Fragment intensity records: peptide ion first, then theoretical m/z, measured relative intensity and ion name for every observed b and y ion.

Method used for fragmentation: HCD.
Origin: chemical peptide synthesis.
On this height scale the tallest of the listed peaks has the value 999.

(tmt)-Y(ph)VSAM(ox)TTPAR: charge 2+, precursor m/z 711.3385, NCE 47
{175.119, 999} (y(1)+),{246.156, 40} (y(2)+),{343.209, 829} (y(3)+),{444.257, 749} (y(4)+),{473.200, 819} (b(1)+),{545.304, 260} (y(5)+)
{572.268, 280} (b(2)+),{659.300, 400} (b(3)+),{730.337, 410} (b(4)+),{877.373, 20} (b(5)+)

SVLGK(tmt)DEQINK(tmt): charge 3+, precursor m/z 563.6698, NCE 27
{187.108, 325} (b(2)+),{300.192, 100} (b(3)+),{302.205, 50} (y(3)++),{366.234, 125} (y(4)++),{376.276, 250} (y(1)+),{479.774, 75} (b(7)++)
{490.319, 999} (y(2)+),{543.803, 250} (b(8)++),{600.345, 150} (b(9)++),{603.403, 599} (y(3)+),{666.898, 75} (y(7)++),{695.409, 675} (y(8)++)
{731.461, 225} (y(4)+),{751.951, 400} (y(9)++),{829.498, 75} (b(6)+),{860.504, 50} (y(5)+),{958.541, 100} (b(7)+),{975.531, 75} (y(6)+)
{1086.599, 50} (b(8)+)

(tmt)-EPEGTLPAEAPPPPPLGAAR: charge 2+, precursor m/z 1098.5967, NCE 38
{175.119, 110} (y(1)+),{246.156, 20} (y(2)+),{317.193, 20} (y(3)+),{359.213, 999} (b(1)+),{374.215, 50} (y(4)+),{456.266, 60} (b(2)+)
{486.785, 60} (y(10)++),{487.299, 20} (y(5)+),{584.352, 70} (y(6)+),{585.308, 180} (b(3)+),{642.330, 140} (b(4)+),{681.404, 160} (y(7)+)
{727.412, 20} (y(15)++),{743.377, 450} (b(5)+),{778.457, 240} (y(8)+),{856.461, 519} (b(6)+),{875.510, 310} (y(9)+),{953.514, 20} (b(7)+)
{972.562, 929} (y(10)+),{1024.551, 80} (b(8)+),{1043.600, 400} (y(11)+),{1153.594, 210} (b(9)+),{1172.642, 70} (y(12)+),{1224.631, 210} (b(10)+)
{1243.679, 60} (y(13)+),{1321.684, 40} (b(11)+),{1340.732, 669} (y(14)+),{1453.816, 100} (y(15)+),{1554.864, 30} (y(16)+),{1611.885, 50} (y(17)+)
{1837.981, 100} (y(19)+)

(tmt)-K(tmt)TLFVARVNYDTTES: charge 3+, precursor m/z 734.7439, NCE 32
{106.050, 244} (y(1)+),{235.092, 133} (y(2)+),{294.218, 200} (b(1)++),{336.140, 89} (y(3)+),{344.742, 333} (b(2)++),{401.284, 622} (b(3)++)
{474.818, 400} (b(4)++),{524.352, 266} (b(5)++),{559.871, 133} (b(6)++),{587.428, 111} (b(1)+),{637.921, 133} (b(7)++),{687.455, 44} (b(8)++)
{744.477, 178} (b(9)++),{801.560, 22} (b(3)+),{826.008, 89} (b(10)++),{883.522, 999} (b(11)++),{934.046, 355} (b(12)++),{984.570, 311} (b(13)++)
{1049.091, 111} (b(14)++),{1155.528, 44} (y(10)+),{1254.596, 44} (y(11)+),{1401.664, 89} (y(12)+)

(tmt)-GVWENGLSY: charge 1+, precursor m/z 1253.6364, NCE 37
{182.081, 10} (y(1)+),{269.113, 30} (y(2)+),{287.192, 669} (b(1)+),{386.260, 999} (b(2)+),{572.339, 529} (b(3)+),{701.382, 559} (b(4)+)
{815.425, 470} (b(5)+),{872.446, 519} (b(6)+),{985.530, 110} (b(7)+),{1072.562, 40} (b(8)+)

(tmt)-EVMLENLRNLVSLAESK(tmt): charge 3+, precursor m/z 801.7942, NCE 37
{359.213, 934} (b(1)+),{376.276, 434} (y(1)+),{458.281, 586} (b(2)+),{463.308, 999} (y(2)+),{589.322, 586} (b(3)+),{592.350, 608} (y(3)+)
{607.842, 521} (b(8)++),{663.387, 803} (y(4)+),{664.863, 304} (b(9)++),{673.404, 87} (y(10)++),{702.406, 521} (b(4)+),{721.405, 326} (b(10)++)
{729.946, 174} (y(11)++),{770.940, 478} (b(11)++),{776.472, 456} (y(5)+),{786.967, 760} (y(12)++),{814.456, 543} (b(12)++),{831.448, 717} (b(5)+)
{851.488, 195} (y(13)++),{863.504, 999} (y(6)+),{870.998, 174} (b(13)++),{906.516, 391} (b(14)++),{908.031, 239} (y(14)++),{945.491, 456} (b(6)+)
{962.572, 413} (y(7)+),{971.037, 543} (b(15)++),{973.551, 413} (y(15)++),{1014.553, 152} (b(16)++),{1023.085, 586} (y(16)++),{1058.575, 239} (b(7)+)
{1075.656, 130} (y(8)+),{1189.699, 282} (y(9)+)

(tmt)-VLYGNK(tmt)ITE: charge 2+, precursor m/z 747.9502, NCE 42
{249.108, 20} (y(2)+),{329.239, 999} (b(1)+),{442.323, 579} (b(2)+),{567.358, 220} (b(6)++),{605.386, 190} (b(3)+),{623.900, 60} (b(7)++)
{662.407, 100} (b(4)+),{674.424, 30} (b(8)++),{719.450, 90} (y(4)+),{776.450, 130} (b(5)+),{833.493, 60} (y(5)+),{890.514, 150} (y(6)+)
{1053.578, 120} (y(7)+),{1166.662, 120} (y(8)+)

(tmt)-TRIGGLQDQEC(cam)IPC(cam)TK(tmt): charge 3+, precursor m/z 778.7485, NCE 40
{244.163, 20} (b(2)++),{319.181, 20} (y(3)++),{331.218, 20} (b(1)+),{357.727, 20} (b(5)++),{367.707, 90} (y(4)++),{376.276, 210} (y(1)+)
{414.269, 20} (b(6)++),{477.323, 300} (y(2)+),{478.298, 80} (b(7)++),{487.319, 70} (b(2)+),{535.811, 889} (b(8)++),{599.841, 250} (b(9)++)
{637.354, 340} (y(3)+),{664.362, 320} (b(10)++),{714.446, 20} (b(5)+),{734.407, 999} (y(4)+),{744.377, 140} (b(11)++),{827.530, 40} (b(6)+)
{847.491, 50} (y(5)+),{955.589, 50} (b(7)+),{1007.522, 30} (y(6)+),{1070.616, 230} (b(8)+),{1136.564, 10} (y(7)+),{1198.674, 30} (b(9)+)
{1327.717, 80} (b(10)+),{1487.747, 20} (b(11)+)